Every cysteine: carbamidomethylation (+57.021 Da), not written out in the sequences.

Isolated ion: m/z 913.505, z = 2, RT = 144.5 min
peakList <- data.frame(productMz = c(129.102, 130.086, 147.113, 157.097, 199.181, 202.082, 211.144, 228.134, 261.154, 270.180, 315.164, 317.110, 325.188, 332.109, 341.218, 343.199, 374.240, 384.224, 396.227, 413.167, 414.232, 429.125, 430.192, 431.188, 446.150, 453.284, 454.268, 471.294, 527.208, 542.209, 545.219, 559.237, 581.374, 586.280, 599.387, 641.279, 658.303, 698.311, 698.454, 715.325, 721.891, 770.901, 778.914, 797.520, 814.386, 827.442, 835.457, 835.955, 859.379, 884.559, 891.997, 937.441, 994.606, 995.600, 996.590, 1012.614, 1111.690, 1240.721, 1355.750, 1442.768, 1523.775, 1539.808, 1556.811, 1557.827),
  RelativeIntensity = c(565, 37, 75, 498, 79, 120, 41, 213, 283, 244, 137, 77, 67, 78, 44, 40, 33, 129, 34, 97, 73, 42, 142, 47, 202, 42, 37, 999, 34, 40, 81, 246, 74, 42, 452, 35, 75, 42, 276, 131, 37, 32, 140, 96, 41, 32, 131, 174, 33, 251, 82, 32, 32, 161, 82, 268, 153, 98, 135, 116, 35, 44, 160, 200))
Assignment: (carb)-IINSDEVQSVVKPLNK - about even; (carb)-LINSDEVQSVVKPINK - about even
These differ only by I and L, which have the same mass.
Neutral mass: 1824.995 Da
Peak assignments under the best match: {"471.294": "y4", "129.102": "a1", "157.097": "b1", "599.387": "y5", "261.154": "y2", "698.454": "y6", "1012.614": "y9", "884.559": "y8", "270.180": "b2", "228.134": "internal IN", "446.150": "internal NSDE", "1557.827": "y14 13C", "835.955": "y15^2 13C", "995.600": "y9-17", "1556.811": "y14", "1111.690": "y10", "430.192": "internal INSD", "778.914": "y14^2", "315.164": "internal INS", "1355.750": "y12", "715.325": "b6", "835.457": "y15^2", "384.224": "b3", "202.082": "internal NS", "1442.768": "y13", "1240.721": "y11", "797.520": "y7", "332.109": "internal SDE", "317.110": "internal NSD", "147.113": "y1", "414.232": "internal VQSV", "325.188": "internal PLN", "1539.808": "y14-17", "453.284": "y4-18", "586.280": "b5", "211.144": "internal PL", "814.386": "b7", "130.086": "y1-17", "721.891": "y13^2", "454.268": "y4-17", "374.240": "y3", "994.606": "y9-18"}

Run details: Proteins were proteolysed with trypsin. The data come from Q Exactive.